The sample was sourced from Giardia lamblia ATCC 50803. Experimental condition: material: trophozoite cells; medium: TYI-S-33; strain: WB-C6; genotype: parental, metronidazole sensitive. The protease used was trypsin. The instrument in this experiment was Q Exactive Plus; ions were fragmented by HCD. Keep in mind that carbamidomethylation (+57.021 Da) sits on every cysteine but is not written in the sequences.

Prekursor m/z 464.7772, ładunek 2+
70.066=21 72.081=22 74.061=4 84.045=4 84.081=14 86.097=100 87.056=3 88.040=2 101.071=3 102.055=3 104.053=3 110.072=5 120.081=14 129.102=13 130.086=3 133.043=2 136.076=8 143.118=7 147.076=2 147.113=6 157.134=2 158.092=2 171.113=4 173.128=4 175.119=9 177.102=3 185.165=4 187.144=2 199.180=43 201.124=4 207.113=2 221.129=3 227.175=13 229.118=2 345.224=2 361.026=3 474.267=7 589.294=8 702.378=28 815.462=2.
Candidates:
- LILDEAVR [99%]
Formula: C41H73N11O13
Monoisotopic mass: 927.5389 Da
Protein: T-complex protein 1 subunit delta (GL50803_0017482, A8BFG4)
Precursor neutral mass: 927.540 Da
Residues the ladder does not order: A6-V7
What each peak is: 175.119 is y1, 345.224 is y3, 474.267 is y4, 589.294 is y5, 702.378 is y6, 815.462 is y7, 227.175 is b2, 158.092 is y1-17, 199.180 is a2, 143.118 is internal AV-28, 171.113 is internal AV, 201.124 is internal LD-28, 229.118 is internal LD, 72.081 is imm V, 84.045 is imm E-18, 86.097 is imm L/I, 88.040 is imm D, 102.055 is imm E